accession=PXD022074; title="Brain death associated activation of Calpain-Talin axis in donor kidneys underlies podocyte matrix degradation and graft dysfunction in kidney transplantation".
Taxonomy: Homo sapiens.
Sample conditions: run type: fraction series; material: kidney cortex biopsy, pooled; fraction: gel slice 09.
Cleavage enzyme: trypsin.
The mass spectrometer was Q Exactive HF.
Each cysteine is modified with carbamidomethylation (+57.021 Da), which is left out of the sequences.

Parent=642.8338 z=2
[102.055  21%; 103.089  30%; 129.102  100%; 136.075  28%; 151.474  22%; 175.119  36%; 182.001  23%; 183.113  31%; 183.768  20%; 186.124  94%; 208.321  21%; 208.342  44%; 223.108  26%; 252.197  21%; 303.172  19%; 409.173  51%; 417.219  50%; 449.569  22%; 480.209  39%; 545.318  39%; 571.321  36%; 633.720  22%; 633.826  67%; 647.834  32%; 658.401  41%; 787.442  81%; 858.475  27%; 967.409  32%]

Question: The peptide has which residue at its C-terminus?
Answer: Arginine, R.

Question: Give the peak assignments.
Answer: 102.055 -> immonium E; 175.119 -> y_1; 183.113 -> a_2; 303.172 -> y_2; 409.173 -> b_4-H2O; 417.219 -> y_3; 480.209 -> b_5-H2O; 545.318 -> y_4; 633.826 -> precursor-H2O++; 658.401 -> y_5; 787.442 -> y_6; 858.475 -> y_7

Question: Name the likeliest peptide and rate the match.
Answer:
- [Gln->pyro-Glu]-QVESAELKNQR, 99%

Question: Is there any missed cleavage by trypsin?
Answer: n = 1; after K8.

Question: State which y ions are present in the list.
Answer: y1, y2, y3, y4, y5, y6 and y7.

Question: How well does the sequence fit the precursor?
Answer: The computed m/z is 642.8308; the error is therefore +4.7 ppm.

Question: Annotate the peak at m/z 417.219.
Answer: Identity of m/z 417.219: y_3 - the last 3 residues (NQR), charge 1+.